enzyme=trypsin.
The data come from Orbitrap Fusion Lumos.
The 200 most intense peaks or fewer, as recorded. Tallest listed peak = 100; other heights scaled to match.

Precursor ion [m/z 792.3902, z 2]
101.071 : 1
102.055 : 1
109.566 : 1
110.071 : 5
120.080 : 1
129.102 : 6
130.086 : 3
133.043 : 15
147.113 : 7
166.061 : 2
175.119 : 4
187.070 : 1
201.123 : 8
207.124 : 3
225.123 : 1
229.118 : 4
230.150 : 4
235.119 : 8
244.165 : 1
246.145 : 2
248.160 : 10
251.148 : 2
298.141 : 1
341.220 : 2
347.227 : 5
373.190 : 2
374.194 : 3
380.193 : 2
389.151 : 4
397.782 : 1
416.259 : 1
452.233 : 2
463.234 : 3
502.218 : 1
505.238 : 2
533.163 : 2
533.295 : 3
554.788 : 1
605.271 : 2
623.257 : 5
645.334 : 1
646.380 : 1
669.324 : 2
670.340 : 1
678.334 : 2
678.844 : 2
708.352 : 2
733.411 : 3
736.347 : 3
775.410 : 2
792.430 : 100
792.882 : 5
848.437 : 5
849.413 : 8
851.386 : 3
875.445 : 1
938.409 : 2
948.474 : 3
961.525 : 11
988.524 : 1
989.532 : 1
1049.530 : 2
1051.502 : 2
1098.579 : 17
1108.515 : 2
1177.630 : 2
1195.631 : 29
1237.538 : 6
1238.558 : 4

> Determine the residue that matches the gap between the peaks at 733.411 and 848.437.
Gap 115.026: aspartate (D), residue mass 115.027.

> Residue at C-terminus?
Lysine, symbol K.

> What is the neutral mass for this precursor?
1582.766 Da, from (m/z − 1.00728) × 2.

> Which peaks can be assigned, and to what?
immonium E 102.055, immonium H 110.071, y1-H2O 129.102, y1-NH3 130.086, immonium C(cam) 133.043, y1 147.113, internal-GE 187.070, a2 201.123, internal-PH-CO 207.124, b2 229.118, y2-H2O 230.150, internal-PH 235.119, y2 248.160, internal-HL 251.148, y3 347.227, b3 389.151, internal-PHLD 463.234, y5 533.295, b5 623.257, y6 646.380, y12-H2O++ 669.324, y12++ 678.334, a6 708.352, y7 733.411, b6 736.347, y8 848.437, b7 851.386, b8 938.409, y9 961.525, b9 1051.502, y10 1098.579, b10 1108.515, y11-H2O 1177.630, y11 1195.631, b11 1237.538

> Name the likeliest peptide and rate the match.
DLC[+57.0215]PHLDSIGEVTK
Chance of being right: 99%

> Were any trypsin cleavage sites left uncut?
No.

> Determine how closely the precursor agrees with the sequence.
-0.2 ppm, based on a calculated m/z of 792.3903.

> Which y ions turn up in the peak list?
y1, y2, y3, y5, y6, y7, y8, y9, y10, y11 and y12.

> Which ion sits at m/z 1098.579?
The ion y10 gives the peak at m/z 1098.579; it corresponds to the last 10 residues (HLDSIGEVTK), charge 1+.